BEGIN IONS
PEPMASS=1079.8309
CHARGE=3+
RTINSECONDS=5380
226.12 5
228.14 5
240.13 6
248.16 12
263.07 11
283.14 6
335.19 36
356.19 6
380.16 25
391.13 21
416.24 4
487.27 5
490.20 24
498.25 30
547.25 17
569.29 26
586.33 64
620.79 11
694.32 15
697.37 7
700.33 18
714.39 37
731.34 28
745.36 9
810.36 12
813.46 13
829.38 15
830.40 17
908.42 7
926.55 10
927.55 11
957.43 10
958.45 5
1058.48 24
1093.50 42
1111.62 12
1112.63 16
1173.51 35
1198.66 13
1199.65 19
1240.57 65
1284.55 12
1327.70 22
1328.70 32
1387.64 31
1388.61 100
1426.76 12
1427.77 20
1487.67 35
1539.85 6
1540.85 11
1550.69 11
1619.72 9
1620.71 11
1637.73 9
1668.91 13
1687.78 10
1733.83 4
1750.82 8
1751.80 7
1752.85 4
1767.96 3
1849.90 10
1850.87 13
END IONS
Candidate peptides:
1. KGMVAEEYNAFFYSLVSQDTQEMAYSTK	high, 99%
Molecular formula: C144H213N33O48S2
Theoretical neutral mass: 3236.4682 Da
Precursor mass error: +0.8 ppm
Bonds covered: 20 of 27
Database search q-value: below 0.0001
Protein: General transcription and DNA repair factor IIH helicase/translocase subunit XPB (Ercc3, P49135)
Residues: 649-676
Organism: Mus musculus
Measured neutral mass: 3236.471 Da
Fragment matches:
* 248.16 = y2
* 335.19 = y3
* 416.24 = b4
* 487.27 = b5
* 490.20 = internal TQEM
* 498.25 = y4
* 547.25 = b10^2+
* 569.29 = y5
* 620.79 = b11^2+
* 694.32 = b12^2+
* 700.33 = y6
* 745.36 = b7
* 810.36 = b14-H2O^2+
* 829.38 = y7
* 908.42 = b8
* 957.43 = y8
* 1058.48 = y9
* 1093.50 = b10
* 1173.51 = y10
* 1240.57 = b11
* 1284.55 = y11-NH3
* 1387.64 = b12
* 1388.61 = y12
* 1487.67 = y13
* 1550.69 = b13
* 1619.72 = b14-H2O
* 1620.71 = b14-NH3
* 1637.73 = b14
* 1687.78 = y15
* 1750.82 = b15

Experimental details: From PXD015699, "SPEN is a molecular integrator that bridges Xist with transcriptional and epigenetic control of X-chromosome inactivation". Sample: Mus musculus. Sample conditions: material: nuclear extract; extract: GFP-trap immunoprecipitate. The enzyme used for digestion was trypsin. MS/MS on Q Exactive HF-X, fragmentation by HCD.